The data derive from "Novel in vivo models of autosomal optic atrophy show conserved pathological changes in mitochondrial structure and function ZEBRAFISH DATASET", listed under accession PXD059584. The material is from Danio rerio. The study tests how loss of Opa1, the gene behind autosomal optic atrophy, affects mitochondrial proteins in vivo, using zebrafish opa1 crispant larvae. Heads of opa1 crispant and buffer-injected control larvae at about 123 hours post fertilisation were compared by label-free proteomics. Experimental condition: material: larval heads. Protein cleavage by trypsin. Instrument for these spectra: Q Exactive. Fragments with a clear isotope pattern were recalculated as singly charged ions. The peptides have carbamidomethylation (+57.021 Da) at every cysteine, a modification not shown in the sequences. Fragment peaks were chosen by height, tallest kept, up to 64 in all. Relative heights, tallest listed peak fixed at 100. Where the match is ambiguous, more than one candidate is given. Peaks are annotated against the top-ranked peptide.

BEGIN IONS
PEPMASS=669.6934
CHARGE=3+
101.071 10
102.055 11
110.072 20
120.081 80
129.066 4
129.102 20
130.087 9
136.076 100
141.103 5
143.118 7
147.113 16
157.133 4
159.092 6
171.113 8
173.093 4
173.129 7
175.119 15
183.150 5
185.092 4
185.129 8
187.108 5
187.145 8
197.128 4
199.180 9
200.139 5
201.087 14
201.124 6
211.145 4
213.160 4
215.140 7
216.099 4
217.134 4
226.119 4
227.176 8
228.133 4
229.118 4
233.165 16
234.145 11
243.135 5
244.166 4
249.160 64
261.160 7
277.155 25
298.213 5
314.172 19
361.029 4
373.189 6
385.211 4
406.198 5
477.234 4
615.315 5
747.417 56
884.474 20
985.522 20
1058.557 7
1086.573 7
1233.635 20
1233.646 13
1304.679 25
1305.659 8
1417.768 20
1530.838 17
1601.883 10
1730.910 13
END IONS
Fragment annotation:
175.119 → y1
747.417 → y6
884.474 → y7
985.522 → y8
1086.573 → y9
1233.635 → y10
1304.679 → y11
1417.768 → y12
1530.838 → y13
1601.883 → y14
1730.910 → y15
277.155 → b2
406.198 → b3
477.234 → b4
249.160 → a2
157.133 → internal-AL-CO
173.093 → internal-EA-CO
185.092 → internal-PS
185.129 → internal-AL
199.180 → internal-LL-CO
201.087 → internal-EA
215.140 → internal-LE-CO
216.099 → internal-SQ
227.176 → internal-LL
233.165 → internal-FL-CO
243.135 → internal-LE
261.160 → internal-FL
298.213 → internal-ALL
314.172 → internal-LEA
101.071 → imm(Q)
102.055 → imm(E)
110.072 → imm(H)
120.081 → imm(F)
136.076 → imm(Y)
Sequences that fit:
- YLEALLAFTTHPSQFLR (0.99)
Mods: none; Chemical formula: C95H143N23O25; Matched intensity: 77%; Bonds covered: 11 of 16; Protein match: Exportin-5 (xpo5, A0AC58H3Q8); Residues: 359-375; Organism: Danio rerio; Neutral mass: 2006.058 Da; Order not fixed by the main ion series: Y1-L2, P12-L16